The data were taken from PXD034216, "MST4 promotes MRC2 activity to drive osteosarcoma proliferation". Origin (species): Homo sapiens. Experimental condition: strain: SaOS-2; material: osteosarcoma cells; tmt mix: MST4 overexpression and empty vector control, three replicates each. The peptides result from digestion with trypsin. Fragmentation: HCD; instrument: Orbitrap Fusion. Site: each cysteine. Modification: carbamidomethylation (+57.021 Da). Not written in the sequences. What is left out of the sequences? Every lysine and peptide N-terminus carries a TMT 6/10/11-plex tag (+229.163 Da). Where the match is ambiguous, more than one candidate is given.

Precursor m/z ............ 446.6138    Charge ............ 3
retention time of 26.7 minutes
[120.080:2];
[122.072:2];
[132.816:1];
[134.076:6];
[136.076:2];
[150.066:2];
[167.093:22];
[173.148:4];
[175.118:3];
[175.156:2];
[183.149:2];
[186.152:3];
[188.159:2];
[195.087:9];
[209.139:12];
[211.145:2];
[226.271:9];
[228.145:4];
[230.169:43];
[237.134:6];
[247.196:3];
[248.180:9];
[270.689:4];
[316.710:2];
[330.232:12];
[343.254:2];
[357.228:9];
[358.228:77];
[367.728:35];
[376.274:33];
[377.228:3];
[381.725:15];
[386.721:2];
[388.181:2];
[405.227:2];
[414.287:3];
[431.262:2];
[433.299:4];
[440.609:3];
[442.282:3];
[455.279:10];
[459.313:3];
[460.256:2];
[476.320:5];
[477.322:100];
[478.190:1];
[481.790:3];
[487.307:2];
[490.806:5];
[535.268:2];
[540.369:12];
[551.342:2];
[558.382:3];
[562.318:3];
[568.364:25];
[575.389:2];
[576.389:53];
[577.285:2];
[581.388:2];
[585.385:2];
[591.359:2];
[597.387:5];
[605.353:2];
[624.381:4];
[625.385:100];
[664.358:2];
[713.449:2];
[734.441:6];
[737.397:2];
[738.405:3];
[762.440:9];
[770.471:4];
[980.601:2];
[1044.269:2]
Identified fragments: y1 +K = 376.274, y2 +T = 477.322, y3 +V = 576.389, y4 +H = 713.449, y4++ = 357.228, y5 +G = 770.471, y6++ +L = 442.282, y7 +P = 980.601, y7++ = 490.806, b1 +Q = 358.228, b2 +P = 455.279, b3 +L = 568.364, b4 +G = 625.385, b5 +H = 762.440, b5++ = 381.725, b6++ +V = 431.262, y2-H2O = 459.313, y3-H2O = 558.382, y5-NH3++ = 377.228, b3-NH3 = 551.342, a1 = 330.232, a3 = 540.369, a4 = 597.387, prec-H2O+++ = 440.609, int GH-CO = 167.093, int PL-CO = 183.149, int GH = 195.087, int HV-CO = 209.139, int PL = 211.145, int HV = 237.134, cleaved tag = 230.169
Peptide candidates:
1. QPLGHVTK - 99%
Mods: only the fixed ones; Calculated mass: 1336.8233 Da; Matched intensity: 79%; Cleavages seen: 7 of 7; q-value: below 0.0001